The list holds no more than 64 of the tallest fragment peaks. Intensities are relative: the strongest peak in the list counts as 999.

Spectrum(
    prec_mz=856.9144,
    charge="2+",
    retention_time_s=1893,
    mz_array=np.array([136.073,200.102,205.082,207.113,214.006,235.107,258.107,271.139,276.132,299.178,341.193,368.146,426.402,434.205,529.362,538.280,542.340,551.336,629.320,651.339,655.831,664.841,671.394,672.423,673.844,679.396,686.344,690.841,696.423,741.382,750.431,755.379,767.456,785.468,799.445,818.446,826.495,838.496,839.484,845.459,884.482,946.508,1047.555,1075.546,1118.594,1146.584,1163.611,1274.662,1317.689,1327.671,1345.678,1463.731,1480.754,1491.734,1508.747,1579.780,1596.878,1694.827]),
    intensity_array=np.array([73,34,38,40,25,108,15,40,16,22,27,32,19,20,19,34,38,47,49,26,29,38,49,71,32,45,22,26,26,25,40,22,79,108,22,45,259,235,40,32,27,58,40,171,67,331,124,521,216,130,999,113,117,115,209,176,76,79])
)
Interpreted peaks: y2 +AD at 205.082, y3 +Y at 368.146, b5 at 542.340, b6 +E at 671.394, b7 +F at 818.446, b8 +Q at 946.508, b9 +E at 1075.546, b9^2 at 538.280, b10 +A at 1146.584, b11 +Q at 1274.662, b12 +A at 1345.678, b13 +Y at 1508.747, b14 +A at 1579.780, b11-NH3^2 at 629.320, b12-H2O at 1327.671, b12-NH3^2 at 664.841, b13-NH3 at 1491.734, a9 at 1047.555, a10 at 1118.594, a12 at 1317.689, a13 at 1480.754, internal AQ at 200.102, internal AY-CO at 207.113, internal AY at 235.107, internal QE at 258.107, internal AQA at 271.139, internal FQ at 276.132, internal AQAY at 434.205, imm. Y at 136.073
Potential peptides:
1. SKRAVEFQEAQAYAD	firm
Mods: none
Calculated monoisotopic mass: 1711.8166 Da
Matched intensity: 69%
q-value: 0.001
Protein: Ras-related protein Rab-5C (RAB5C, P51148)
Residues: 140-154
Precursor neutral mass: 1711.814 Da
Stretches of unproven order: S1-V5

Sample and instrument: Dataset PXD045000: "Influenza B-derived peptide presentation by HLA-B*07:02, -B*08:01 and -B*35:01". Material from Homo sapiens was analysed. Proteolytic digestion was not part of the sample preparation. Source instrument: Q Exactive.